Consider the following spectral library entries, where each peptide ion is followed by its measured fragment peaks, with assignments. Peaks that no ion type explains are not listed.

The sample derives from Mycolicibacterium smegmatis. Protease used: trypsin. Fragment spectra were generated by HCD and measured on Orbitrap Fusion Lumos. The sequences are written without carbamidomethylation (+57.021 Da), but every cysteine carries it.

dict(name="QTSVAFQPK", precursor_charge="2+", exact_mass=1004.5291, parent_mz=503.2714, productMz=np.array([129.102, 212.102, 226.154, 230.113, 244.165, 355.196, 469.239, 494.265, 519.290, 590.328, 616.306, 689.394, 744.365, 776.427, 877.474]), rel=np.array([28, 20, 16, 14, 100, 18, 18, 97, 30, 97, 13, 20, 20, 43, 5]), label=["y1-18", "b2-18", "y2-18", "b2", "y2", "y3-17", "b5-18", "precursor-18(2+)", "y4", "y5", "b6-18", "y6", "b7-18", "y7", "y8"])
P(correct): 99%